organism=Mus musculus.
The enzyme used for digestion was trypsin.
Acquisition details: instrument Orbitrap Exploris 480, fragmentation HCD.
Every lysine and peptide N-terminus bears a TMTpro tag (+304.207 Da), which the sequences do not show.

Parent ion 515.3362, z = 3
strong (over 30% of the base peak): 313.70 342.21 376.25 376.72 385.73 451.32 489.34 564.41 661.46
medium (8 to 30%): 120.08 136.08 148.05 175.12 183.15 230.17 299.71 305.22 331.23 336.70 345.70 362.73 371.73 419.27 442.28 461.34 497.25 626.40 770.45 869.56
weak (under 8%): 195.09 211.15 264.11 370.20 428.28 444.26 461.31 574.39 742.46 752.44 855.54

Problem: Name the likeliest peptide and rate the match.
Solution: AIHGSLPIK (almost certain, 99%)

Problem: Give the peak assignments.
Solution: int LP-CO at 183.15, int HG at 195.09, int LP at 211.15, tag ion at 305.22, b3++ at 313.70, y3++ at 331.23, b4++ at 342.21, b1 at 376.25, b5-H2O++ at 376.72, b5++ at 385.73, b6++ at 442.28, y1 at 451.32, a2 at 461.34, b2 at 489.34, y2 at 564.41, b3 at 626.40, y3 at 661.46, a5 at 742.46, b5-H2O at 752.44, b5 at 770.45